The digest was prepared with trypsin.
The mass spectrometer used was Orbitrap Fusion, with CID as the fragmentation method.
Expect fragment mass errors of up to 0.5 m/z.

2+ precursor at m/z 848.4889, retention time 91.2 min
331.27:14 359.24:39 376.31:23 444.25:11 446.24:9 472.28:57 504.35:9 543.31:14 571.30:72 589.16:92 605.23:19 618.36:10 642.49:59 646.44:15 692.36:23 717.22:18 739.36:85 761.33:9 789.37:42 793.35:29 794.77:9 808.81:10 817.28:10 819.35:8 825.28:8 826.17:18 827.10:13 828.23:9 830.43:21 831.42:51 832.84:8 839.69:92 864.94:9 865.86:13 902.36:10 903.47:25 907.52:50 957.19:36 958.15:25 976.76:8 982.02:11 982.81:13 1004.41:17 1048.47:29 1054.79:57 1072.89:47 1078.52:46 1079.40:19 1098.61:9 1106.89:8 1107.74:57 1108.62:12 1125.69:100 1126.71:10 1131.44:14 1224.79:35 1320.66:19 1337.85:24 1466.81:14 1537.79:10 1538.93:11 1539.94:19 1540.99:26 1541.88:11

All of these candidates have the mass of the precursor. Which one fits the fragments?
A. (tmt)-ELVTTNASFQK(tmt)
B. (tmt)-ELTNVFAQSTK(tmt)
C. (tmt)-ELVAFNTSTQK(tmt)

It is C, (tmt)-ELVAFNTSTQK(tmt). Match counts for b and y ions: 10 for A, 8 for B and 18 for C.

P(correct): 0.99
Identified fragments: 331.27 a1 | 359.24 b1 | 376.31 y1 | 444.25 a2 | 472.28 b2 | 504.35 y2 | 543.31 a3 | 571.30 b3 | 605.23 y3 | 642.49 b4 | 692.36 y4 | 789.37 b5 | 793.35 y5 | 839.69 p-18^2 | 903.47 b6 | 907.52 y6 | 976.76 a7 | 1004.41 b7 | 1054.79 y7 | 1125.69 y8 | 1126.71 y8 13C | 1224.79 y9 | 1320.66 b10 | 1337.85 y10